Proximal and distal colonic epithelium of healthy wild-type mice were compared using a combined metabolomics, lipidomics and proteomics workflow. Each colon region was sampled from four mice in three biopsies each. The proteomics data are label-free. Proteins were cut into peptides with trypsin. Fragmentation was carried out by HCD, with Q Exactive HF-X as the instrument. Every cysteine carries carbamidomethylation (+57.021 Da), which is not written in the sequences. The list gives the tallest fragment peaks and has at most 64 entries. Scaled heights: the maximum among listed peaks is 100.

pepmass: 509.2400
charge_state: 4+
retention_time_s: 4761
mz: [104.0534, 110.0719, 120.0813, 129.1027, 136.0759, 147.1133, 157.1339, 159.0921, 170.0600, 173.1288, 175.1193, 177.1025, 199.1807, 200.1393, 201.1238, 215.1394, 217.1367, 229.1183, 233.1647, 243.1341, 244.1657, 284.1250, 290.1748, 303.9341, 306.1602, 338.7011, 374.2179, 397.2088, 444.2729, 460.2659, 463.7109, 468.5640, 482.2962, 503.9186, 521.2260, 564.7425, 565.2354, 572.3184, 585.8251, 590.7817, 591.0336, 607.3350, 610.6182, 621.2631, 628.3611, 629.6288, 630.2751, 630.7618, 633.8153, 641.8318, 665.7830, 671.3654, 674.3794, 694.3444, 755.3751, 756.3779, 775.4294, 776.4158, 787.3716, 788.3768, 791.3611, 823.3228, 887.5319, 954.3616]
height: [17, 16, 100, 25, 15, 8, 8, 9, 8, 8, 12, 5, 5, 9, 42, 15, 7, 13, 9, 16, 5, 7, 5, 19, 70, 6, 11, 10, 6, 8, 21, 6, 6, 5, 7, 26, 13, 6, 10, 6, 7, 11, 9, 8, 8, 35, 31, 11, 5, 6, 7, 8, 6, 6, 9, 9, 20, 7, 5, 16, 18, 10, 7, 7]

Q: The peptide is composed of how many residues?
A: Residues: 17.

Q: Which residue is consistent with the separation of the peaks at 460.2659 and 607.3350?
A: The difference is 147.0691, which corresponds to phenylalanine (F), residue mass 147.0684.

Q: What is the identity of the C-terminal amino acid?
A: R = arginine.

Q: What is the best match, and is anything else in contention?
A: FGVRFPAMSDAYDRDMR [99%]

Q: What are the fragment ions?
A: 104.0534 Imm-M, 120.0813 Imm-F, 136.0759 Imm-Y, 175.1193 y_1, 177.1025 a_2, 306.1602 y_2, 460.2659 b_4, 463.7109 y_7++, 521.2260 y_8++, 564.7425 y_9++, 607.3350 b_5, 610.6182 y_15+++, 621.2631 y_10-H2O++, 629.6288 y_16+++, 665.7830 y_11++, 775.4294 b_7

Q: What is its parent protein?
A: Purine nucleoside phosphorylase (Pnp, P23492), residues 155 to 171 (other genes whose proteins hold it: 2).

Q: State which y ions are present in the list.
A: y1, y2, y7, y8, y9, y11, y15 and y16.

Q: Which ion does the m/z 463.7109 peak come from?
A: m/z 463.7109 is y_7++: the last 7 residues (AYDRDMR), charge 2+.

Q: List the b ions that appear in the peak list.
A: b4, b5 and b7.